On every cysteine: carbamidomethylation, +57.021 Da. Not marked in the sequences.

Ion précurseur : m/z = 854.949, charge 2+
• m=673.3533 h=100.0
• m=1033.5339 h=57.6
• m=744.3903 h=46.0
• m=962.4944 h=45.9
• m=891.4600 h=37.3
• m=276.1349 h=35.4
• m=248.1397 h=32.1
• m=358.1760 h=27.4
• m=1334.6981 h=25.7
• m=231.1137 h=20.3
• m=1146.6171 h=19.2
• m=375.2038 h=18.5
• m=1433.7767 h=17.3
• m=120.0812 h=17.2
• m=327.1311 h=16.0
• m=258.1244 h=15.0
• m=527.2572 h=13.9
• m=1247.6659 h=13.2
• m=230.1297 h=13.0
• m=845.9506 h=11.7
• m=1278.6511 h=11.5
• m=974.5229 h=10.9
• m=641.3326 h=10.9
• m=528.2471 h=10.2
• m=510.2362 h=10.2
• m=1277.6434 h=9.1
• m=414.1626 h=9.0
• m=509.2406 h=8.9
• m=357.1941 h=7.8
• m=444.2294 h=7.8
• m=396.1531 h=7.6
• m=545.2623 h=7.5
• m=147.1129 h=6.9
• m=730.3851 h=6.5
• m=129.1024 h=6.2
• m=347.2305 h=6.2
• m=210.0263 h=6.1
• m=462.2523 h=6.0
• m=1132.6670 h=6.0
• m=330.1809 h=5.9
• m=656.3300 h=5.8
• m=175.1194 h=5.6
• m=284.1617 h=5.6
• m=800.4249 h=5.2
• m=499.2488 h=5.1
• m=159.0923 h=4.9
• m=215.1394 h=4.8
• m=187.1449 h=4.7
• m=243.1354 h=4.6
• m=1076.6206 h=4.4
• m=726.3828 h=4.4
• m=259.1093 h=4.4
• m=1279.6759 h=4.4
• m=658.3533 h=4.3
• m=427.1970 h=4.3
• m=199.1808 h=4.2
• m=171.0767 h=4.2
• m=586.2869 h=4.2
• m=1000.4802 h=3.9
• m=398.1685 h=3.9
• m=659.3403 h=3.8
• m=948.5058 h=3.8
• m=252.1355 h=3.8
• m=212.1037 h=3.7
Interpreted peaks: 120.0812 [immonium F], 129.1024 [y1-18], 147.1129 [y1], 187.1449 [int(TL-28)], 212.1037 [int(PN)], 215.1394 [int(TL)], 248.1397 [a2], 258.1244 [b2-18], 259.1093 [b2-17], 276.1349 [b2], 327.1311 [int(PND)], 347.2305 [y3], 357.1941 [b3-18], 358.1760 [b3-17], 375.2038 [b3], 398.1685 [int(APND)], 414.1626 [int(PNDS)], 444.2294 [b4-18], 462.2523 [y4], 656.3300 [y6-17], 658.3533 [b6-18], 659.3403 [b6-17], 673.3533 [y6], 726.3828 [y7-18], 730.3851 [b7-17], 744.3903 [y7], 800.4249 [b8-18], 845.9506 [precursor-18(2+)], 891.4600 [y8], 962.4944 [y9], 1033.5339 [y10], 1146.6171 [y11], 1334.6981 [y13], 1433.7767 [y14]
Rank 1: QFVSTLAAFAPNDSIK - 99%
Mods: none | Elemental formula: C78H121N19O24 | Share of listed intensity explained: 73% | Backbone bonds with an ion: 11 of 15 | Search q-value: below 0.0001 | Taxon: Gibberella zeae | Observed mass: 1707.883 Da

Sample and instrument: The origin of the sample is Fusarium graminearum. Recorded for this sample: extract: stress granule-enriched fraction. Protease for the digest: trypsin. Measured on Q Exactive.